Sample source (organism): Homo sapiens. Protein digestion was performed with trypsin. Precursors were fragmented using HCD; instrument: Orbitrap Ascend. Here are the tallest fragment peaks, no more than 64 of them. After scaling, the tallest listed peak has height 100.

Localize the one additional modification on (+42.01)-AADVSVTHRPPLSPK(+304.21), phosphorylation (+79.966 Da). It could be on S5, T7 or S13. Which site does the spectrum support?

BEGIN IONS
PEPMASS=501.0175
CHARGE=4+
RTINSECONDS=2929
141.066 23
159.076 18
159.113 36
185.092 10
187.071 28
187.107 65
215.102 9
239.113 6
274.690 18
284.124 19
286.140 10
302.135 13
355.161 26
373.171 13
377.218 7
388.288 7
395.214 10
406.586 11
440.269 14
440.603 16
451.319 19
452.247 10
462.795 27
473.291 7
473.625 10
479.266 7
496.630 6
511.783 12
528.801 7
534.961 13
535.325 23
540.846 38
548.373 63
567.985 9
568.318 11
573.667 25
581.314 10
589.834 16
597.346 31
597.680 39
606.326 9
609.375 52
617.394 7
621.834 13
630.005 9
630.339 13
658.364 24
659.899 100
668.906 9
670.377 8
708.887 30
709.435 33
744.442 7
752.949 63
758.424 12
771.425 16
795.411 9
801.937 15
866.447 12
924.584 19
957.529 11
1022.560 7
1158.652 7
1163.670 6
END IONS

The site is S13: (+42.01)-AADVSVTHRPPLS(+79.97)PK(+304.21). Placement on S13 fits y6(2+) at 511.783, y7(2+) at 589.834 and y8(2+) at 658.364; placement on T7 does not. ion(s): y7(2+) at 589.834, y8(2+) at 658.364 and y9(2+) at 708.887 | fits: S13 | does not fit: S5.

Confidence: secure
Ion assignments:
mz,ion
451.319,y1
548.373,y2
274.690,y2(2+)
1022.560,y6
511.783,y6(2+)
589.834,y7(2+)
658.364,y8(2+)
708.887,y9(2+)
758.424,y10(2+)
801.937,y11(2+)
534.961,y11(3+)
567.985,y12(3+)
606.326,y13(3+)
630.005,y14(3+)
185.092,b2
617.394,y3-98
924.584,y6-98
462.795,y6-98(2+)
540.846,y7-98(2+)
609.375,y8-98(2+)
659.899,y9-98(2+)
709.435,y10-98(2+)
752.949,y11-98(2+)
159.076,AD-28 internal
159.113,VS-28 internal
187.071,AD internal
187.107,VS internal
215.102,DV internal
239.113,TH internal
284.124,DVS-18 internal
286.140,ADV internal
302.135,DVS internal
373.171,ADVS internal
395.214,THR internal
568.318,y12(3+) 13C
630.339,y14(3+) 13C